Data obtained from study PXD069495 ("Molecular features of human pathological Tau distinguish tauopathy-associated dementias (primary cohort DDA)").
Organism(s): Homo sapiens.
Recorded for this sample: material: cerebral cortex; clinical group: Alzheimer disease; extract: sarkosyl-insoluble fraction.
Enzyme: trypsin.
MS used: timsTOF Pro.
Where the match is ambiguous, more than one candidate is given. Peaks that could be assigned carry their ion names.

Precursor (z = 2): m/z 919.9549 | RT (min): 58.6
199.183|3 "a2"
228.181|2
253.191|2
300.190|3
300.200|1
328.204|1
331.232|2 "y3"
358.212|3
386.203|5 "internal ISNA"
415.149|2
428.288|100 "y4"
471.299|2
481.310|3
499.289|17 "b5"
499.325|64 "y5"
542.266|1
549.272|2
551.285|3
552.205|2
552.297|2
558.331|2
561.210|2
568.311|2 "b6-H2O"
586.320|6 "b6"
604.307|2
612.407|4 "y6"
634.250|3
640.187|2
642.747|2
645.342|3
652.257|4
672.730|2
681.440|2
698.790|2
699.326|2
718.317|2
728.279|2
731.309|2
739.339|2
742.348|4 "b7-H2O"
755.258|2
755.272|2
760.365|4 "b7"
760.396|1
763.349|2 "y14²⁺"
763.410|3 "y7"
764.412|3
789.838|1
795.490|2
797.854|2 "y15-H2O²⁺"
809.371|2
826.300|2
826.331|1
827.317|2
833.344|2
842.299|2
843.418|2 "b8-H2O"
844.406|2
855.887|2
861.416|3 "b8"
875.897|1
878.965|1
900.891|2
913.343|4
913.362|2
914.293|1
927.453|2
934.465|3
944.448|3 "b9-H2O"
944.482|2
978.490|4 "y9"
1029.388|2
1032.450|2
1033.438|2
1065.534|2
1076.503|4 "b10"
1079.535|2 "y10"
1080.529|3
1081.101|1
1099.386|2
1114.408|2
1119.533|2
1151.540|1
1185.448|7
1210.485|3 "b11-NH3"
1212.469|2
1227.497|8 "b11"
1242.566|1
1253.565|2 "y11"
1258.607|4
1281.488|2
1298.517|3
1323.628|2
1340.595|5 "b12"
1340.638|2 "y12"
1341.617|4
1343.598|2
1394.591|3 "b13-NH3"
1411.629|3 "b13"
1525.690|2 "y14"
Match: IISNASC[Propionamide]TTNC[Trioxidation]LAPLAK (0.90)
Mods: propionamide on C7 and trioxidation on C11
Molecular formula: C75H131N21O28S2
Precursor error: +2.1 ppm
Intensity explained: 63%
Backbone bonds with an ion: 10 of 16
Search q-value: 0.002
Source protein: Glyceraldehyde-3-phosphate dehydrogenase (GAPDH, P04406)
Location: 146-162
Taxon: Homo sapiens
Stretches of unproven order: I1-S3, N4-A5, T9-N10, L15-K17